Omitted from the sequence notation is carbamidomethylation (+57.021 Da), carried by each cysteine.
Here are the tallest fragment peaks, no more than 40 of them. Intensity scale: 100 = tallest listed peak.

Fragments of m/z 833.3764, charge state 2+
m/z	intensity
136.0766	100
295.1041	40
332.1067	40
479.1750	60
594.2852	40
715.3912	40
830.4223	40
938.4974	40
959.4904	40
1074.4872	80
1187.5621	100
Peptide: DAYELDEDGQVHFK
Confidence: good
Chemical formula: C73H104N18O27; Bonds covered: 4 of 13; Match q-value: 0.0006; Residues the ladder does not order: D1-E4, D6-E7, G9-K14
Annotated peaks:
- imm(Y), 136.0766
- b4, 479.1750
- y10^2, 594.2852
- y6, 715.3912
- y7, 830.4223
- y9, 1074.4872
- y10, 1187.5621

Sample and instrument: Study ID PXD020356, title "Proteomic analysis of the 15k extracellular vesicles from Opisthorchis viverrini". Sample species: Opisthorchis viverrini. Sample conditions: material: extracellular vesicles pelleting at 15,000 g (microvesicles); extract: EV cargo (luminal) proteins. Proteolysis was carried out with trypsin. Instrument = TripleTOF 6600.